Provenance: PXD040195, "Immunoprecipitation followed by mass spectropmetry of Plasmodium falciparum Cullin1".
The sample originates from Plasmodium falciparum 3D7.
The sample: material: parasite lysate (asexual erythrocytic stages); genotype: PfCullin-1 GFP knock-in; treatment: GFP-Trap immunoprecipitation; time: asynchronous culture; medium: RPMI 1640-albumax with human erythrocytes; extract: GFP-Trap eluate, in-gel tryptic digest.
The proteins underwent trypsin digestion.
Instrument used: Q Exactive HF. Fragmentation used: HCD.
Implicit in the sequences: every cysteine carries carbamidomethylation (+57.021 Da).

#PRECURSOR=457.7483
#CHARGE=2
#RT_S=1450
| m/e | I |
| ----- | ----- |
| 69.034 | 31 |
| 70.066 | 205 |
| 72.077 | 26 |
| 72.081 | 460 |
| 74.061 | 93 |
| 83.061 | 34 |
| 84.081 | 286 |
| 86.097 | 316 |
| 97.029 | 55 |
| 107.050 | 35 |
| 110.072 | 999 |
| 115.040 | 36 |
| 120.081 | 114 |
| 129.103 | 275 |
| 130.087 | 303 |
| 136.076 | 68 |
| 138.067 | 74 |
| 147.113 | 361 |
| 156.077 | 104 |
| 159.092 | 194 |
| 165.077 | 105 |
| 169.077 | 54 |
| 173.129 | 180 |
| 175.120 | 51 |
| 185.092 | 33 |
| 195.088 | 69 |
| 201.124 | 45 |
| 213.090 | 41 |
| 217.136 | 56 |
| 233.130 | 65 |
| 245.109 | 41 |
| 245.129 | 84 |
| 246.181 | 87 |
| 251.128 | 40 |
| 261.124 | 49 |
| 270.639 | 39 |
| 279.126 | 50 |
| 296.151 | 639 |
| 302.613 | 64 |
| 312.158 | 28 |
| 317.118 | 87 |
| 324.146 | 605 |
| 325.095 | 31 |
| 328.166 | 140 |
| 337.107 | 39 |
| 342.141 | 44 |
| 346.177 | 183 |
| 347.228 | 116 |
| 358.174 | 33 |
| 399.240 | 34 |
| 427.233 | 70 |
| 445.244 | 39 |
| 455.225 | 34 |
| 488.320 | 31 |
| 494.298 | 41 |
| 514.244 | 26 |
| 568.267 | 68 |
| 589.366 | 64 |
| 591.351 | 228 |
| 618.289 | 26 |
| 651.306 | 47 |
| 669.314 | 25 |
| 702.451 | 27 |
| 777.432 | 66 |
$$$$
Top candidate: HWPFTVK, confident, 99%
Error: +1.1 ppm; Protein: Heat shock 70 kDa protein (P11144); Species: Plasmodium falciparum; Observed mass: 913.482 Da; Order not fixed by the main ion series: none
Peak assignments: 70.066 = Imm-P, 72.081 = Imm-V, 74.061 = Imm-T, 84.081 = Imm-K-NH3, 110.072 = Imm-H, 120.081 = Imm-F, 129.103 = y1-H2O+, 130.087 = y1-NH3+, 147.113 = y1+, 159.092 = Imm-W, 173.129 = int(TV-CO), 201.124 = int(TV), 217.136 = int(PF-CO), 245.129 = int(PF), 246.181 = y2+, 296.151 = a2+, 324.146 = b2+, 328.166 = int(PFT-H2O), 346.177 = int(PFT), 347.228 = y3+, 445.244 = int(PFTV), 494.298 = y4+, 568.267 = b4+, 591.351 = y5+, 651.306 = b5-H2O+, 669.314 = b5+, 777.432 = y6+